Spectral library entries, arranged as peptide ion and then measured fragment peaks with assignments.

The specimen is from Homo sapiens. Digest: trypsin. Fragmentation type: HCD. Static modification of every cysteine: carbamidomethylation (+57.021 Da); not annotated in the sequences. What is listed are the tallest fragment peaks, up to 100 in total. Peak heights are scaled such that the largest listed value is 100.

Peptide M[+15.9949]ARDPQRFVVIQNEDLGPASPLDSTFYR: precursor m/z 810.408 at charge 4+
101.071	16	Q immonium
102.055	10	E immonium
110.071	16	?
120.081	26	F immonium
127.087	17	?
129.102	22	?
131.118	10	?
136.076	47	Y immonium
137.116	27	?
141.102	21	PA-CO internal
143.118	9	LG-CO internal
147.112	7	?
155.081	25	b2-CH4SO
155.128	8	?
157.097	13	SP-CO internal
157.133	7	?
159.077	10	AS internal
159.092	7	?
169.097	34	PA internal
171.112	7	LG internal
173.128	11	?
175.119	32	y1
183.113	10	?
183.149	32	PL-CO internal
185.092	19	SP internal
185.128	19	?
185.165	14	VI-CO internal
186.123	8	?
187.107	7	?
187.144	8	?
197.128	9	?
198.087	9	?
201.123	22	DL-CO internal
211.144	19	PL internal
213.160	11	VI internal
215.138	7	?
216.098	7	NE-CO internal
223.107	11	?
225.123	7	?
226.083	8	NE-H2O internal
226.118	20	PQ internal
228.134	13	?
229.117	9	DL internal
238.118	9	PAS-H2O internal
240.134	14	?
242.114	14	?
242.150	19	IQ internal
244.092	11	NE internal
252.179	22	?
256.130	30	PAS internal
268.166	8	LGP internal
295.140	8	?
313.151	11	GPAS internal
323.217	7	?
326.172	13	PLD internal
338.182	7	y2
353.721	10	?
426.208	38	b4-CH4SO
485.252	9	y3
490.207	58	b4
499.750	23	y8++
531.256	7	?
534.261	9	y9-H2O++
543.264	8	y9++
559.282	12	b9++
586.301	9	y4
608.816	33	b10++
627.308	10	y11++
628.339	8	?
630.329	8	?
651.365	7	?
665.359	37	b11++
673.329	58	y5
683.362	20	?
697.392	8	?
706.437	34	?
729.388	29	b12++
786.411	14	b13++
788.355	42	y6
803.424	8	?
850.930	8	b14++
862.939	7	?
867.447	9	?
876.445	50	?
899.937	9	b15-NH3++
901.439	24	y7
908.445	83	b15++
933.490	7	?
961.499	22	?
964.986	14	b16++
980.494	8	?
985.494	8	?
993.497	50	b17++
998.494	100	y8
1085.524	33	y9
1156.567	10	y10
1253.616	20	y11
1310.638	14	y12
1326.679	13	y23++
1365.712	7	?
Conf.: 99%

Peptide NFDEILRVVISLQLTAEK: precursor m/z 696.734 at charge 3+
116.095	2	?
120.082	38	F immonium
129.104	6	y1-H2O
130.066	15	y2-NH3++
130.087	4	y1-NH3
147.114	15	y1
173.129	5	IS-CO internal
175.087	5	?
195.457	2	?
197.130	3	?
201.124	6	IS internal
217.099	23	?
231.125	3	?
234.103	4	?
234.125	75	a2
235.108	6	?
240.136	3	?
245.094	5	b2-NH3
253.167	3	?
258.146	13	y2-H2O
262.120	25	b2
276.156	7	y2
283.229	3	?
347.194	20	y3
360.120	4	b3-NH3
377.147	5	b3
420.153	3	?
444.735	16	b7++
448.243	31	y4
506.189	4	b4
561.329	26	y5
596.343	5	?
662.727	3	?
672.355	13	y6-NH3
678.919	4	y12++
689.388	19	y6
726.423	5	?
735.457	12	y13++
735.961	13	y13++ M+1
764.881	4	?
792.005	13	y14++
797.490	4	?
802.472	13	y7
803.485	4	?
825.491	5	?
856.523	28	y15++
888.461	13	b7
889.500	41	y8
905.035	7	y16-H2O++
910.575	5	?
914.040	63	y16++
914.539	100	y16++ M+1
987.543	24	b8
988.082	14	?
992.570	16	?
993.065	36	?
1002.584	40	y9
1025.589	6	?
1086.595	6	b9
1087.598	14	?
1138.699	5	?
1267.751	6	?
Conf.: 99%

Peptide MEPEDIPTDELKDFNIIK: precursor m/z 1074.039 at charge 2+
175.119	4	?
199.108	10	?
209.128	8	?
223.155	5	?
227.102	18	?
233.095	7	a2
245.076	3	?
251.150	8	?
256.165	6	?
260.196	11	y2
261.091	7	b2
261.157	6	?
314.135	3	PTD internal
322.212	4	?
342.129	88	PED internal
357.249	7	?
359.155	7	?
362.203	5	?
427.218	28	DIPT internal
443.179	5	PTDE internal
448.157	6	?
453.161	6	?
455.213	36	PEDI internal
467.224	6	?
471.171	3	EPED internal
487.324	3	y4
491.244	4	?
495.219	35	?
501.302	6	?
556.262	6	PTDEL internal
561.245	3	?
580.309	5	?
586.255	5	?
591.229	6	?
602.209	13	b5
608.302	21	?
634.393	12	y5
647.342	3	?
684.358	4	PTDELK internal
687.303	7	a6
704.318	5	?
707.369	8	?
715.295	23	b6
716.890	13	y12++
730.365	11	?
731.385	6	?
749.420	7	y6
768.336	3	?
773.436	10	y13++
781.377	4	?
799.383	7	?
836.410	5	?
877.508	6	y7
879.412	10	?
879.928	6	?
895.449	4	y15++
907.445	7	?
935.479	5	y16-NH3++
943.990	50	y16++
946.442	4	?
1002.452	6	?
1036.502	7	?
1038.497	5	?
1060.504	5	?
1065.002	6	?
1109.533	4	?
1111.511	3	?
1119.642	10	y9
1129.545	6	?
1173.577	14	?
1180.557	6	?
1194.549	6	?
1238.577	6	?
1265.628	5	?
1286.667	9	?
1287.648	8	?
1295.586	5	?
1296.600	5	?
1298.597	5	?
1309.593	5	?
1310.621	8	?
1335.706	5	y11
1389.690	5	?
1414.735	5	y12-H2O
1415.755	8	y12-NH3
1432.769	100	y12
1438.663	8	?
1439.679	11	?
1440.647	5	?
1442.667	7	?
1537.730	14	?
1538.726	20	?
1546.837	7	?
1628.778	3	?
1650.814	3	?
1651.817	10	?
1652.793	6	?
1660.828	9	?
1671.770	3	?
1886.965	7	y16
Conf.: 99%

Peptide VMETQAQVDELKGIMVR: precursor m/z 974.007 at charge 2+
101.071	16	Q immonium
102.055	11	E immonium
104.053	11	M immonium
110.072	13	?
120.081	18	?
129.103	11	?
133.128	10	?
136.076	22	?
138.056	9	?
155.082	12	?
155.117	21	?
175.119	52	y1
181.140	14	?
185.092	11	?
203.121	56	a2
204.087	10	?
212.104	6	TQ-H2O internal
213.087	14	ET-H2O internal
230.114	24	TQ internal
231.097	6	ET internal
231.117	53	b2
248.191	6	?
258.109	6	?
261.091	14	ME internal
274.188	14	y2
278.192	11	?
282.180	32	?
301.153	6	TQA internal
312.157	10	?
341.144	18	ETQ-H2O internal
359.158	16	ETQ internal
360.159	42	b3
362.138	6	MET internal
395.266	15	?
405.228	54	y3
430.198	6	?
443.197	18	b4-H2O
461.208	23	b4
478.235	6	?
490.197	6	METQ internal
518.311	6	y4
571.252	16	b5-H2O
575.334	100	y5
589.267	23	b5
623.375	12	?
642.298	16	b6-H2O
660.303	27	b6
679.876	16	y12++
680.384	18	y12++ M+1
686.271	6	?
703.430	46	y6
722.437	14	?
735.395	17	y13-NH3++
743.904	16	y13++
770.356	10	b7-H2O
788.361	25	b7
794.432	44	y14++
794.933	53	y14++ M+1
815.321	11	?
816.513	27	y7
821.507	10	?
850.443	12	y15-NH3++
858.949	24	y15++
859.454	39	y15++ M+1
870.411	6	b8-NH3
885.416	10	?
887.419	19	b8
888.439	6	?
924.469	21	y16++
924.975	29	y16++ M+1
945.559	56	y8
951.514	20	?
956.519	10	?
957.472	12	?
957.991	9	?
964.001	11	?
964.501	20	?
964.997	29	precursor-H2O++
965.502	47	precursor-NH3++
966.990	13	?
967.470	6	?
1002.435	13	?
1060.585	97	y9
1159.657	78	y10
1269.675	6	?
1270.697	19	y11-NH3
1287.713	76	y11
1341.692	11	?
1358.745	83	y12
1359.752	89	y12 M+1
1377.091	12	?
1399.505	22	?
1469.765	12	y13-NH3
1486.807	31	y13
1488.801	10	?
1542.765	12	?
1587.841	16	y14
1588.850	22	y14 M+1
1717.866	13	?
1718.891	11	?
Conf.: 99%

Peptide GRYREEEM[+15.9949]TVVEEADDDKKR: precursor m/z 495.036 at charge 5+
101.072	18	?
102.056	34	E immonium
110.072	51	?
112.088	8	R-NH3 immonium
113.072	6	?
115.087	14	?
116.071	6	?
120.081	27	?
127.087	18	?
129.066	9	?
129.103	100	?
130.087	11	?
136.076	32	Y immonium
141.066	13	?
141.102	7	?
143.118	6	?
147.113	11	?
155.082	24	?
155.118	7	?
158.093	8	y1-NH3
173.093	8	?
173.129	18	?
175.120	55	y1
181.098	14	?
183.077	6	?
193.098	6	?
195.075	8	?
197.129	7	?
201.124	31	?
212.104	11	?
213.087	6	?
226.119	9	?
226.155	10	?
229.119	18	?
231.097	9	?
240.134	7	?
241.082	11	?
272.173	9	?
273.672	7	y4++
303.215	9	y2
312.171	6	?
331.186	8	y5++
353.183	6	?
353.506	7	?
354.179	6	?
357.672	8	?
359.510	16	?
374.839	7	?
386.529	10	?
388.699	8	y6++
396.192	10	b6++
407.862	19	?
424.217	17	y7++
431.310	18	y3
446.718	12	?
457.769	7	?
460.716	37	b7++
469.245	6	?
475.597	7	?
479.733	14	y8-H2O++
480.011	11	?
480.225	7	y8-NH3++
480.262	8	?
482.645	6	?
488.234	7	?
488.738	13	y8++
489.245	11	?
502.232	10	?
517.284	7	?
526.275	15	?
527.798	9	?
530.746	10	?
531.254	6	?
534.232	23	b8++
536.968	6	?
538.762	18	?
540.299	7	?
543.754	11	?
544.255	31	y9-H2O++
545.964	17	?
546.339	8	y4
552.760	8	?
553.261	23	y9++
560.261	7	?
562.747	13	?
570.760	24	?
575.753	22	b9-H2O++
584.757	32	b9++
588.296	9	?
602.796	23	y10++
617.281	15	?
620.293	10	?
626.370	17	?
634.287	13	b10++
646.671	8	?
661.367	16	y5
714.333	7	?
776.392	16	y6
847.430	20	y7
976.474	14	y8
Conf.: 99%